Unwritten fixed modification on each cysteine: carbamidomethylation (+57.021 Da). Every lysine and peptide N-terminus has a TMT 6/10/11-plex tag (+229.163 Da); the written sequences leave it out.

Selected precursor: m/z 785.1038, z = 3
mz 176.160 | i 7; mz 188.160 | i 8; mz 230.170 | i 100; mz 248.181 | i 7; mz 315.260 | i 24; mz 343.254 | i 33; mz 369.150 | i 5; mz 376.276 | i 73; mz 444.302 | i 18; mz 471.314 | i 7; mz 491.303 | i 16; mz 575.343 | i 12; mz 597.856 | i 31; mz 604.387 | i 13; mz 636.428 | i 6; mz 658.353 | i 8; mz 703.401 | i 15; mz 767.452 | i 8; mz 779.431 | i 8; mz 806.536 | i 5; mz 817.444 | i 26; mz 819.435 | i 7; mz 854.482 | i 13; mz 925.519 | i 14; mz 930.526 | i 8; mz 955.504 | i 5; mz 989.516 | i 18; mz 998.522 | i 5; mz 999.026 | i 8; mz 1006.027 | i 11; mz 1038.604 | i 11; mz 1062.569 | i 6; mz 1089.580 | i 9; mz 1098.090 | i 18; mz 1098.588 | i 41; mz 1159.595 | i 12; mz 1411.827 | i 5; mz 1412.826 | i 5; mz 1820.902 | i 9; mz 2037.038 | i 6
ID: LTMQNLNDRLASYLDK 60% or ITMQNLNDRLASYLDK 35%
Neutral mass: 2352.290 Da
Fragment matches (first sequence):
- y_1, 376.28
- y_2, 491.30
- y_3, 604.39
- y_4, 767.45
- y_5, 854.48
- y_6, 925.52
- y_7, 1038.60
- y_8++, 597.86
- y_14++, 955.50
- y_15++, 1006.03
- b_1, 343.25
- b_2, 444.30
- b_3, 575.34
- b_4, 703.40
- b_5, 817.44
- b_6, 930.53
- b_8, 1159.60
- b_9++, 658.35
- b_15++, 989.52
- a_1, 315.26
- precursor-NH3+++, 779.43
- intact tag, 230.17

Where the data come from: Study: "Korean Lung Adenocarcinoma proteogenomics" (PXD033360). Origin (species): Homo sapiens. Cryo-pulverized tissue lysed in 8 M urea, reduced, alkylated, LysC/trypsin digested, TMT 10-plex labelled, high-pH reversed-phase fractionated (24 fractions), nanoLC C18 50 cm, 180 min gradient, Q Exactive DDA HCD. Experimental condition: material: lung tissue; clinical group: never-smoker lung adenocarcinoma without EGFR or ALK alteration; extract: tryptic peptides, high-pH reversed-phase fraction, global proteome; fraction: 18. Cleaved with trypsin. The mass spectrometer used was Q Exactive, with HCD as the fragmentation method.